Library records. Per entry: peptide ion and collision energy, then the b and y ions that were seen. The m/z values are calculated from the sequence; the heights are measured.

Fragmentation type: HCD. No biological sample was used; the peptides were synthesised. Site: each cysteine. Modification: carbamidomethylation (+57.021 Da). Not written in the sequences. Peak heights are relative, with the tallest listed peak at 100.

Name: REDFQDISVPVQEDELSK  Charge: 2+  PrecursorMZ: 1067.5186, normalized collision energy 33
147.113 18 y1
234.145 43 y2
286.151 12 b2
347.229 18 y3
401.178 38 b3
476.271 19 y4
591.298 14 y5
720.341 13 y6
791.332 69 b6
904.416 15 b7
991.448 41 b8
1044.521 72 y9
1090.516 100 b9
1230.621 14 y11
1286.638 23 b11
1658.766 19 b14
1787.808 18 b15

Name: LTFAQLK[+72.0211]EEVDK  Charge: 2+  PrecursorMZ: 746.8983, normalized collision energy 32
147.113 53 y1
215.139 68 b2
262.140 78 y2
361.208 19 y3
362.207 41 b3
410.208 7 y6++
433.245 33 b4
466.750 6 y7++
490.251 24 y4
561.303 22 b5
566.298 9 y9++
566.798 1 b9++
619.293 62 y5
639.832 3 y10++
690.356 3 y11++
819.409 100 y6
932.494 70 y7
1003.546 2 b8
1060.552 35 y8
1131.589 68 y9
1132.589 64 b9
1278.658 50 y10
1346.684 20 b11
1379.705 12 y11

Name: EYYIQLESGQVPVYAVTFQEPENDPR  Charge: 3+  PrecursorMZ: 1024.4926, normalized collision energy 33
175.119 28 y1
272.172 100 y2
293.113 16 b2
456.177 18 b3
727.337 18 y6
856.380 12 y7
1131.506 11 y9
1232.554 14 y10
1310.626 9 b11

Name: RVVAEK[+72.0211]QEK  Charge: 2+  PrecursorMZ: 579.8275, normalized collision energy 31
147.113 100 y1
276.155 36 y2
355.245 7 b3
378.224 23 b6++
404.214 5 y3
426.282 6 b4
501.777 3 y8++
506.775 10 b8++
555.325 30 b5
604.330 11 y4
733.373 3 y5
755.441 24 b6
804.410 6 y6
883.500 26 b7
903.478 6 y7
1012.542 26 b8

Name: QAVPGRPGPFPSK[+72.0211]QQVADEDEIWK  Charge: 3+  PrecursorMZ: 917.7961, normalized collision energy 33
147.113 37 y1
200.103 88 b2
299.171 98 b3
333.192 95 y2
382.214 12 b8++
410.198 13 y6++
446.276 14 y3
504.275 7 b10++
575.319 27 y4
609.347 10 b6
690.346 18 y5
760.404 11 b14++
819.388 31 y6
934.415 26 y7
1005.452 67 y8
1007.542 15 b10
1072.021 8 y18++
1104.521 31 y9
1178.582 8 y20++
1191.627 12 b12
1227.108 100 y21++
1232.579 20 y10
1276.643 13 y22++
1360.638 10 y11
1391.743 23 b13
1519.802 15 b14
1744.839 6 y14

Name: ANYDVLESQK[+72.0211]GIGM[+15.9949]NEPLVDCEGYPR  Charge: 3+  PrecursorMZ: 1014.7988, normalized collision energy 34
175.119 85 y1
186.087 82 b2
272.172 100 y2
349.151 12 b3
435.235 17 y3
464.178 46 b4
492.257 61 y4
563.246 35 b5
676.330 22 b6
805.373 16 b7

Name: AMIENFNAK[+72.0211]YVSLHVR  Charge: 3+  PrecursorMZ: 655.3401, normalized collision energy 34
175.119 26 y1
203.085 49 b2
206.127 2 y3++
274.187 12 y2
306.185 3 y5++
316.169 6 b3
355.719 2 y6++
411.246 25 y3
437.251 3 y7++
445.212 3 b4
524.330 15 y4
537.309 6 y8++
572.827 6 y9++
611.362 68 y5
629.849 5 y10++
703.383 6 y11++
706.323 2 b6
710.431 61 y6
760.404 4 y12++
824.926 4 y13++
873.494 100 y7
891.403 2 b8
1073.610 52 y8
1091.519 1 b9
1144.647 32 y9
1258.690 32 y10
1405.759 7 y11
1519.802 3 y12

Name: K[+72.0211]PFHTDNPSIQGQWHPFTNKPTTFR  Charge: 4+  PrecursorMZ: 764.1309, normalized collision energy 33
175.119 32 y1
311.171 11 y5++
423.235 12 y3
445.245 10 b3
456.714 28 b7++
505.241 21 b8++
548.757 12 b9++
582.303 12 b4
604.825 26 y10++
621.336 57 y5
673.354 14 y11++
858.934 48 y14++
863.473 14 y7
912.421 62 b7
922.963 19 y15++
979.505 31 y16++
1023.021 19 y17++
1096.506 20 b9
1208.642 100 y10
1345.701 14 y11

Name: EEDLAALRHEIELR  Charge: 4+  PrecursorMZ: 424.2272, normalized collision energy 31
175.119 16 y1
265.668 1 y4++
266.149 1 y6+++
288.203 21 y2
374.119 1 b3
379.556 11 y9+++
398.719 5 y6++
403.235 39 y10+++
417.246 15 y3
440.930 14 y11+++
476.770 6 y7++
479.272 15 y12+++
507.263 1 b13+++
530.330 9 y4
533.312 18 y8++
568.830 60 y9++
604.349 100 y10++
659.372 7 y5
660.891 4 y11++
760.391 1 b13++
796.431 3 y6

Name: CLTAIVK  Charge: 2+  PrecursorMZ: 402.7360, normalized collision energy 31
147.113 74 y1
246.181 52 y2
266.179 3 y5++
274.122 25 b2
359.265 22 y3
375.170 12 b3
430.302 22 y4
446.207 9 b4
531.350 100 y5
559.291 4 b5
644.434 18 y6

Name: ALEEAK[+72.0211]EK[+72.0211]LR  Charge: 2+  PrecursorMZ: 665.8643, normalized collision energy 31
175.119 64 y1
185.128 100 b2
288.203 15 y2
314.171 35 b3
409.243 7 y5++
422.208 1 b7++
443.214 13 b4
444.761 4 y6++
488.319 26 y3
509.282 3 y7++
514.251 2 b5
573.804 3 y8++
617.362 73 y4
630.346 3 y9++
714.367 1 b6
817.478 45 y5
888.515 58 y6
1017.557 63 y7
1043.526 1 b8
1146.600 77 y8

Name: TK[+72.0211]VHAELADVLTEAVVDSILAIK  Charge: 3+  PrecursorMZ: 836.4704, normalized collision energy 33
147.113 25 y1
201.123 12 b3++
260.197 14 y2
302.171 12 b2
331.234 22 y3
401.239 6 b3
426.235 9 b7++
444.318 16 y4
461.753 3 b8++
519.267 79 b9++
538.298 7 b4
568.801 18 b10++
609.336 9 b5
625.343 5 b11++
644.434 14 y6
675.867 13 b12++
738.378 11 b6
740.388 5 b13++
759.461 25 y7
775.907 7 b14++
851.462 16 b7
858.529 46 y8
922.499 17 b8
957.598 33 y9
1028.635 24 y10
1037.526 100 b9
1136.595 59 b10
1157.678 13 y11
1203.678 5 y22++
1249.679 13 b11
1258.725 14 y12

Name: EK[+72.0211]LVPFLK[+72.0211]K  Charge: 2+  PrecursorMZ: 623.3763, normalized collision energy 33
147.113 7 y1
330.166 26 b2
347.229 26 y2
352.721 4 y5++
443.250 17 b3
460.313 15 y3
607.381 6 y4
704.434 100 y5
803.503 19 y6
916.587 19 y7

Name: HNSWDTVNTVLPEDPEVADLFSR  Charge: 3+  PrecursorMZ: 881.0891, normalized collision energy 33
175.119 18 y1
252.109 4 b2
339.141 4 b3
371.151 2 b6++
409.219 3 y3
420.685 5 b7++
517.269 4 y9++
522.303 21 y4
525.220 6 b4
528.231 19 b9++
637.330 5 y5
640.247 9 b5
687.830 12 y12++
708.367 15 y6
741.295 9 b6
744.372 5 y13++
807.436 12 y7
840.363 24 b7
936.479 7 y8
954.406 14 b8
1001.510 5 y18++
1033.531 100 y9
1055.454 17 b9
1148.558 15 y10
1154.522 16 b10
1267.607 18 b11
1277.601 9 y11
1374.654 80 y12
1487.738 11 y13